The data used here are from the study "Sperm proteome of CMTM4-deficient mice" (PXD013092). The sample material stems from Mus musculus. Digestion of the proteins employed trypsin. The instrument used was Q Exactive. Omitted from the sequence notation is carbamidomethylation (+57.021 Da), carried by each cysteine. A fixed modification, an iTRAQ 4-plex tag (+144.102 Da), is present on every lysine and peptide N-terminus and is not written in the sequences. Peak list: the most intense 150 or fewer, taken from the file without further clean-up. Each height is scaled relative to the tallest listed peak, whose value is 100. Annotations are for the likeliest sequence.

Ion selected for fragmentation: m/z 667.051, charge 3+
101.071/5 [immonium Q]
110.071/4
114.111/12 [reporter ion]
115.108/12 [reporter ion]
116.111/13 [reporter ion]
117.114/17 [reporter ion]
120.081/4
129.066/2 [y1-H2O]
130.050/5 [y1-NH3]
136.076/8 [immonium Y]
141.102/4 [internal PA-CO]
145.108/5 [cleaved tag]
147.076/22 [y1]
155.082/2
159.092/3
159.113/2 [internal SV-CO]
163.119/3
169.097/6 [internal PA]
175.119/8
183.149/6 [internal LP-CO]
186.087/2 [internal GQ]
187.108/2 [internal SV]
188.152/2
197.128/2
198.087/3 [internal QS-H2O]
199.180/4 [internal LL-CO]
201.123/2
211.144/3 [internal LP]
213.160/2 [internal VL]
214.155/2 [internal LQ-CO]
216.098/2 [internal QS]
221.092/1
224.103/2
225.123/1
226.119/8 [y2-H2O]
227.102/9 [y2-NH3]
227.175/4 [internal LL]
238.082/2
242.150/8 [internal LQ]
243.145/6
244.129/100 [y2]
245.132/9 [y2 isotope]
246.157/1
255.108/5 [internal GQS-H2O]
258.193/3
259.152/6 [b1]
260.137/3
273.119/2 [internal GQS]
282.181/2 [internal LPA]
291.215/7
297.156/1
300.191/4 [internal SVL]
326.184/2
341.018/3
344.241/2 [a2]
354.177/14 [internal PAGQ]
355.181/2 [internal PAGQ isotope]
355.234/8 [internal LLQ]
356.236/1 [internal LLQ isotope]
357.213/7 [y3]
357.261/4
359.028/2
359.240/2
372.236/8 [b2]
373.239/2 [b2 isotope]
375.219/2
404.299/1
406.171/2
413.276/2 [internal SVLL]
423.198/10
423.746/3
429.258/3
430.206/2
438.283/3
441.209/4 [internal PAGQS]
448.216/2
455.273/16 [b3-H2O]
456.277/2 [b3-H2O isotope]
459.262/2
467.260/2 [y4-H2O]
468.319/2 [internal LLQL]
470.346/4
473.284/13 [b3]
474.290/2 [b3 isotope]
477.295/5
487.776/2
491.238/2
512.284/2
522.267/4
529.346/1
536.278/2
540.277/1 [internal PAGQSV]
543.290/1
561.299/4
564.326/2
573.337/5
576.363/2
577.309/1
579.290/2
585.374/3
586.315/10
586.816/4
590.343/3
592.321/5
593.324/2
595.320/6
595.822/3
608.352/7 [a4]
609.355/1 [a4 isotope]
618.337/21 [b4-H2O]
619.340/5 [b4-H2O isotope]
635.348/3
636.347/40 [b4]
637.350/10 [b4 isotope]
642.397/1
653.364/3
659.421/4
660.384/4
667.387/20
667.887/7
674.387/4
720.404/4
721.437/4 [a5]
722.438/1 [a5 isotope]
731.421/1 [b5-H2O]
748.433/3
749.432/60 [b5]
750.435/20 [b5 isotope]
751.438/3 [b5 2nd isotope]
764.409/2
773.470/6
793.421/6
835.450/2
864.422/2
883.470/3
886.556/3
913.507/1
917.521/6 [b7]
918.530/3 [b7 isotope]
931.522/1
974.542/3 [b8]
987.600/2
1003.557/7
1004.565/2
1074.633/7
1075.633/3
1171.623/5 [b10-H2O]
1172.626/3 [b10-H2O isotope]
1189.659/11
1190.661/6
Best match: NITYLPAGQSVLLQLPQ
Probability: 99%
Mods: only the fixed ones | Share of listed intensity explained: 67% | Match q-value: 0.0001 | Protein match: Prohibitin 1 (Phb1, P67778) | Position in protein: 256-272 | Organism: Mus musculus | Neutral mass: 1998.131 Da